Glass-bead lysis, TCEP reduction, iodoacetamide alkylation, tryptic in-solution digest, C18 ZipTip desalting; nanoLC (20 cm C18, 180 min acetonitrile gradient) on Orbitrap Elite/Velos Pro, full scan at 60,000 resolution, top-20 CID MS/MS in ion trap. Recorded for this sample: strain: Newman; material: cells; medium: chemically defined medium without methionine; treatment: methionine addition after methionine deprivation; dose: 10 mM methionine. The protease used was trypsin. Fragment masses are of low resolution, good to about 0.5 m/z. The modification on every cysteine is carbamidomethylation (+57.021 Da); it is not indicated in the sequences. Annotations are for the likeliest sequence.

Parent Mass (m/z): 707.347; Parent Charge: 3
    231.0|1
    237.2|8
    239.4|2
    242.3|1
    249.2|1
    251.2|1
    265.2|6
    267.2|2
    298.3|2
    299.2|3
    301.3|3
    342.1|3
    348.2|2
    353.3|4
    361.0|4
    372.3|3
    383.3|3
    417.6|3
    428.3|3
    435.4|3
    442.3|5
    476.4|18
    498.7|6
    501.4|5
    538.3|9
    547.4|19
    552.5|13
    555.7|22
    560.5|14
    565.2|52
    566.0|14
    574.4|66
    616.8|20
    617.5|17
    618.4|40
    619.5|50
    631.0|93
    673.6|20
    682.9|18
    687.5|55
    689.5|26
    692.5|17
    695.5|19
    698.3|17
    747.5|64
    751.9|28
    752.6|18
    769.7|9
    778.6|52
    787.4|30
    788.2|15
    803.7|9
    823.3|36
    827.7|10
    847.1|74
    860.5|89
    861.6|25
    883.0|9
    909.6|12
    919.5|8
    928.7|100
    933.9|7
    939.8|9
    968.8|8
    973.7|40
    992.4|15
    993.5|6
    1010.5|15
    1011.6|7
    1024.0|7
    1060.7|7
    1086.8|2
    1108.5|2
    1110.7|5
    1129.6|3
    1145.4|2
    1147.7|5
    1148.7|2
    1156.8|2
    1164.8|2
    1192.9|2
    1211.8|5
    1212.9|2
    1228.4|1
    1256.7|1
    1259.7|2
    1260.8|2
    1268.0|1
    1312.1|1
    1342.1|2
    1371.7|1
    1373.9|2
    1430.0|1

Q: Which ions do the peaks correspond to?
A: 237.2 (a2), 265.2 (b2), 428.3 (b3), 476.4 (y3), 547.4 (y4), 565.2 (y14+++ or b4), 574.4 (b9++), 618.4 (y5), 619.5 (y15+++), 631.0 (b10++), 687.5 (b11++), 747.5 (y6), 751.9 (b12++), 769.7 (y13-H2O++), 778.6 (y13++), 787.4 (b13++), 823.3 (b14++), 847.1 (y14++), 860.5 (y7), 861.6 (y7 isotope), 928.7 (y15++), 968.8 (b16++), 973.7 (y8), 992.4 (b8-H2O), 1010.5 (b8), 1011.6 (b8 isotope), 1110.7 (y9), 1129.6 (b9-H2O), 1147.7 (b9), 1148.7 (b9 isotope), 1211.8 (y10), 1212.9 (y10 isotope), 1260.8 (b10)

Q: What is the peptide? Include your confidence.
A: TYYHNMVTHLLEAAYQR(+10)
Estimated probability: 99%
Alternative assignments: none in contention

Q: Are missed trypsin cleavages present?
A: No site was missed.

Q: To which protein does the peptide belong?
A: Oligopeptidase F (pepF, A0A0H3KGB8), residues 450 to 466.

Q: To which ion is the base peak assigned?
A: The ion observed at m/z 928.7 is y15++. It represents the last 15 residues (YHNMVTHLLEAAYQR), charge 2+.